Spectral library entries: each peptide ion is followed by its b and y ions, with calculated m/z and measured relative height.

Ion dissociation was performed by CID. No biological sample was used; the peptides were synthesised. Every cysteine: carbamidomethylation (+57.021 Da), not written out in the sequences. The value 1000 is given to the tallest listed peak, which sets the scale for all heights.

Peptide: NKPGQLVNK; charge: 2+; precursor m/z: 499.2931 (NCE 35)
243.15 <100> (b(2))
261.16 <20> (y(2))
378.22 <30> (y(7) 2+)
442.27 <50> (y(8) 2+)
473.31 <30> (y(4))
658.39 <20> (y(6))
737.43 <60> (b(7))
755.44 <1000> (y(7))
851.47 <20> (b(8))

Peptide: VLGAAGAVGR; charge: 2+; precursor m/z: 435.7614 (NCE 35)
213.16 <420> (b(2))
232.14 <90> (y(2))
270.18 <100> (b(3))
329.69 <30> (y(8) 2+)
331.21 <110> (y(3))
341.22 <220> (b(4))
386.23 <110> (y(9) 2+)
402.25 <80> (y(4))
412.26 <340> (b(5))
459.27 <640> (y(5))
469.28 <50> (b(6))
530.30 <520> (y(6))
540.31 <70> (b(7))
601.34 <70> (y(7))
639.38 <70> (b(8))
658.36 <1000> (y(8))
696.40 <10> (b(9))
771.45 <40> (y(9))

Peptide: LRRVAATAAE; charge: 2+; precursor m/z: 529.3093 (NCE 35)
219.10 <160> (y(2))
270.19 <40> (b(2))
290.13 <40> (y(3))
298.70 <50> (b(5) 2+)
334.22 <70> (b(6) 2+)
384.75 <260> (b(7) 2+)
391.18 <50> (y(4))
394.72 <30> (y(8) 2+)
420.26 <460> (b(8) 2+)
426.29 <120> (b(3))
455.78 <1000> (b(9) 2+)
462.22 <60> (y(5))
472.77 <110> (y(9) 2+)
596.40 <40> (b(5))
632.33 <20> (y(7))
667.44 <20> (b(6))
788.43 <200> (y(8))
839.52 <20> (b(8))
910.56 <30> (b(9))

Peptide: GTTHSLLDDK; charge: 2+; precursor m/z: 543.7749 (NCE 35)
262.14 <750> (y(2))
377.17 <117> (y(3))
397.18 <100> (b(4))
414.22 <367> (y(7) 2+)
464.74 <383> (y(8) 2+)
484.22 <83> (b(5))
490.25 <117> (y(4))
515.26 <50> (y(9) 2+)
597.30 <100> (b(6))
603.33 <117> (y(5))
690.37 <500> (y(6))
710.38 <150> (b(7))
825.41 <1000> (b(8))
827.43 <250> (y(7))
928.47 <83> (y(8))
940.44 <167> (b(9))

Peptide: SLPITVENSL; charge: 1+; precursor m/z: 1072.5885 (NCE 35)
333.18 <10> (y(3))
411.26 <60> (b(4))
462.22 <60> (y(4))
512.31 <10> (b(5))
561.29 <40> (y(5))
611.38 <270> (b(6))
662.34 <260> (y(6))
740.42 <270> (b(7))
775.42 <20> (y(7))
854.46 <390> (b(8))
872.47 <1000> (y(8))
941.49 <600> (b(9))

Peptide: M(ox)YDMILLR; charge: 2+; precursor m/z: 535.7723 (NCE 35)
175.12 <98> (y(1))
288.20 <255> (y(2))
311.11 <235> (b(2))
401.29 <647> (y(3))
426.13 <294> (b(3))
514.37 <412> (y(4))
557.17 <196> (b(4))
645.41 <431> (y(5))
670.26 <216> (b(5))
760.44 <1000> (y(6))
783.34 <137> (b(6))
896.43 <118> (b(7))
923.50 <98> (y(7))

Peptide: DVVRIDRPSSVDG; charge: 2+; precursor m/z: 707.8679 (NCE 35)
427.75 <40> (b(7) 2+)
470.27 <20> (b(4))
519.79 <10> (b(9) 2+)
551.29 <20> (y(10) 2+)
561.25 <40> (y(6))
563.30 <20> (b(10) 2+)
583.36 <20> (b(5))
600.82 <20> (y(11) 2+)
612.84 <130> (b(11) 2+)
650.35 <230> (y(12) 2+)
670.35 <1000> (b(12) 2+)
698.38 <210> (b(6))
717.35 <120> (y(7))
832.38 <30> (y(8))
854.48 <30> (b(7))
945.46 <50> (y(9))

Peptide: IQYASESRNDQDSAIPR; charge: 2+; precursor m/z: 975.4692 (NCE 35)
385.26 <10> (y(3))
405.21 <10> (b(3))
456.29 <30> (y(4))
525.25 <20> (b(9) 2+)
543.32 <780> (y(5))
563.28 <10> (b(5))
582.77 <10> (b(10) 2+)
629.81 <110> (y(11) 2+)
646.80 <10> (b(11) 2+)
658.35 <30> (y(6))
692.33 <20> (b(6))
704.31 <20> (b(12) 2+)
737.85 <20> (y(13) 2+)
747.83 <10> (b(13) 2+)
773.37 <20> (y(14) 2+)
779.36 <20> (b(7))
783.34 <20> (b(14) 2+)
786.41 <440> (y(7))
854.90 <40> (y(15) 2+)
888.41 <30> (b(16) 2+)
901.44 <50> (y(8))
918.93 <40> (y(16) 2+)
935.46 <100> (b(8))
1015.48 <70> (y(9))
1049.50 <20> (b(9))
1164.53 <650> (b(10))
1258.61 <20> (y(11))
1292.59 <30> (b(11))
1407.61 <1000> (b(12))
1494.65 <10> (b(13))
1565.68 <50> (b(14))
1678.77 <180> (b(15))

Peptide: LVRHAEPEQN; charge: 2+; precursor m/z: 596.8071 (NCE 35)
261.12 <50> (y(2))
369.26 <30> (b(3))
402.23 <20> (b(7) 2+)
466.75 <30> (b(8) 2+)
487.21 <670> (y(4))
490.73 <40> (y(8) 2+)
506.32 <10> (b(4))
530.78 <490> (b(9) 2+)
540.27 <40> (y(9) 2+)
577.36 <140> (b(5))
616.26 <50> (y(5))
706.40 <1000> (b(6))
803.45 <30> (b(7))
824.35 <30> (y(7))
932.49 <140> (b(8))
980.45 <30> (y(8))

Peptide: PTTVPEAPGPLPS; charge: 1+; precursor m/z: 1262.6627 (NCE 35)
413.24 <10> (y(4))
567.31 <1000> (y(6))
638.35 <230> (y(7))
696.36 <110> (b(7))
793.41 <40> (b(8))
850.43 <50> (b(9))
864.45 <930> (y(9))
963.51 <70> (y(10))
1060.57 <480> (b(11))
1064.56 <30> (y(11))
1157.62 <130> (b(12))